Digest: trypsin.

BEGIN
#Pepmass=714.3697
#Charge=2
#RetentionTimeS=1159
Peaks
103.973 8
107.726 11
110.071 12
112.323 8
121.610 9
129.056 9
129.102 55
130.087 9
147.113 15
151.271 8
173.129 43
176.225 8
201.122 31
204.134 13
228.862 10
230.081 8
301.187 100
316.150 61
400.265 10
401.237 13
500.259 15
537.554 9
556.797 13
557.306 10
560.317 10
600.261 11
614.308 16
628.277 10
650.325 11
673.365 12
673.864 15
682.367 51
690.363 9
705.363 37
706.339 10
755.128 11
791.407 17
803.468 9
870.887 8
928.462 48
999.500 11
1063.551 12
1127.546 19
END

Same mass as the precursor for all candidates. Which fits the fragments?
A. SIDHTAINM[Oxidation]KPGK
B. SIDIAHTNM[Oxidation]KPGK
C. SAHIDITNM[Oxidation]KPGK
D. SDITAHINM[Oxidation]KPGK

B. Matched b and y ions stand at 9 for A, 13 for B, 6 for C and 7 for D.

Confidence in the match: 0.99
What each peak is: 301.187 y3, 316.150 b3, 129.102 y1-18, 682.367 parent-64^2, 928.462 y8, 173.129 a2, 705.363 parent-18^2, 201.122 b2, 1127.546 b10, 791.407 y7, 614.308 y11^2, 147.113 y1, 500.259 y9^2, 556.797 y10^2, 204.134 y2, 110.071 imm(H), 1063.551 b10-64, 999.500 y9, 690.363 y6, 130.087 y1-17